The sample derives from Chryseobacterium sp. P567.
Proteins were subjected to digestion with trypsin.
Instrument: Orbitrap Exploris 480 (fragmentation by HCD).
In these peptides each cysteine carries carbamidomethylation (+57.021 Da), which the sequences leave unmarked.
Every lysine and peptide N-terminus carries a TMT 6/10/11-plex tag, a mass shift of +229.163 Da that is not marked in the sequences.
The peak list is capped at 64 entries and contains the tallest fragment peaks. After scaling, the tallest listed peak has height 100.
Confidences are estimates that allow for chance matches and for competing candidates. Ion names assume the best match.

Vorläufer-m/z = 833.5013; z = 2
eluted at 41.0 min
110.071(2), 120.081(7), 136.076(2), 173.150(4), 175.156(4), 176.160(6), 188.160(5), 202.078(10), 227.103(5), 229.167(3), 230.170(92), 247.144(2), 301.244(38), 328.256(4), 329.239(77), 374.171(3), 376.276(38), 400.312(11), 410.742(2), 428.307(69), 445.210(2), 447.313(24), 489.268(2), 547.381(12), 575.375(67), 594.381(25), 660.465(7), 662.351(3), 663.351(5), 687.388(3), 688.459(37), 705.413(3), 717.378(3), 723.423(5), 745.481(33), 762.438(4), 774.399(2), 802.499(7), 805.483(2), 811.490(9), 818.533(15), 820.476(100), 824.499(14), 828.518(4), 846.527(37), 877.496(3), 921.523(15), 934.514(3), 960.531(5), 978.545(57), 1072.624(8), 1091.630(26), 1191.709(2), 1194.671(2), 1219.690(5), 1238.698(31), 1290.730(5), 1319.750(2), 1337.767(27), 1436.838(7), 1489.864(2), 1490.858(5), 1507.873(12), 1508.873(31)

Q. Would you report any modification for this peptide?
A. No modification to report.

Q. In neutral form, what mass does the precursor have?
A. First m/z − 1.00728, then × 2: 1664.988 Da.

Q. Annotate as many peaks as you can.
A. 120.081 [immonium F]; 227.103 [int. PE]; 230.170 [cleaved tag]; 247.144 [int. VF]; 301.244 [a_1]; 329.239 [b_1]; 374.171 [int. PEF]; 376.276 [y_1]; 400.312 [a_2]; 410.742 [y_5^2]; 428.307 [b_2]; 445.210 [int. PEFA]; 447.313 [y_2]; 547.381 [a_3]; 575.375 [b_3]; 594.381 [y_3]; 660.465 [a_4]; 688.459 [b_4]; 705.413 [y_4-H2O]; 723.423 [y_4]; 745.481 [b_5]; 818.533 [a_6]; 820.476 [y_5]; 824.499 [precursor-H2O^2]; 828.518 [b_6-H2O]; 846.527 [b_6]; 921.523 [y_6]; 960.531 [y_7-H2O]; 978.545 [y_7]; 1072.624 [b_8]; 1091.630 [y_8]; 1219.690 [b_9]; 1238.698 [y_9]; 1290.730 [b_10]; 1319.750 [y_10-H2O]; 1337.767 [y_10]

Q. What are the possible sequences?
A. VVFLGTPEFAK
Chance of being right: 0.99

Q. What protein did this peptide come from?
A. Methionyl-tRNA formyltransferase (fmt, A0AAD0YWN2, Chryseobacterium indologenes), residues 6 to 16; the same sequence is also encoded elsewhere (other genes: 1).

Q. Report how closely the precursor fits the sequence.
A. Theoretical m/z 833.5026; mass error -1.6 ppm.

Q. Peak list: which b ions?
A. b1, b2, b3, b4, b5, b6, b8, b9 and b10.

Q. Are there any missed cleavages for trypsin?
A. Zero missed sites.